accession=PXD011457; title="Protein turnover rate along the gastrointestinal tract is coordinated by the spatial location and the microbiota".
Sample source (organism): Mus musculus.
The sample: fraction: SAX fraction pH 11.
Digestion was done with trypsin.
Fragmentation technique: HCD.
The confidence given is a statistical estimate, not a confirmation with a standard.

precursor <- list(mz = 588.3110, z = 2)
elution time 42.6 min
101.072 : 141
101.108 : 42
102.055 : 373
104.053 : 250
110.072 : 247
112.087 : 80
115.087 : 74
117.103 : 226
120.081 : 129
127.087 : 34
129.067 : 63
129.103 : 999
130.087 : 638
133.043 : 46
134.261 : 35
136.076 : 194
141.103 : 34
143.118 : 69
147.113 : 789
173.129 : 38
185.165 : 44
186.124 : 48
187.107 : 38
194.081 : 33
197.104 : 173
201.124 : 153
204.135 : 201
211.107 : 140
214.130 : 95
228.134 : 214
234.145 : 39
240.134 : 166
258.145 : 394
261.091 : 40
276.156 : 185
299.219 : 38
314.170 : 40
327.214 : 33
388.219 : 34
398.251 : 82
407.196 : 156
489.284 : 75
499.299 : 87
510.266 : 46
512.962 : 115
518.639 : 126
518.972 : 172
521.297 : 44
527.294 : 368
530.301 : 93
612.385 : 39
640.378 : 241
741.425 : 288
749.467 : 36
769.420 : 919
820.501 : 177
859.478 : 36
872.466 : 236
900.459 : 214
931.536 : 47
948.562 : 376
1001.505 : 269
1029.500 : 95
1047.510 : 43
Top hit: GRIAELEMEK
Estimated probability: 0.99
Alternative assignments: nothing close
Protein: Golgb1 protein (Golgb1, B2RWW2); Neutral mass: 1174.607 Da; Stretches of unproven order: G1-R2
Labelled peaks: 101.108 -> imm(K); 102.055 -> imm(E); 104.053 -> imm(M); 112.087 -> imm(R-NH3); 129.103 -> y1-H2O; 130.087 -> y1-NH3; 147.113 -> y1; 197.104 -> b2-NH3; 214.130 -> b2; 258.145 -> y2-H2O; 261.091 -> internal EM; 276.156 -> y2; 299.219 -> a3; 314.170 -> internal IAE; 327.214 -> b3; 398.251 -> b4; 407.196 -> y3; 499.299 -> a5; 510.266 -> b5-NH3; 527.294 -> b5; 612.385 -> a6; 640.378 -> b6; 741.425 -> a7; 769.420 -> b7; 872.466 -> a8; 900.459 -> b8; 1001.505 -> a9; 1029.500 -> b9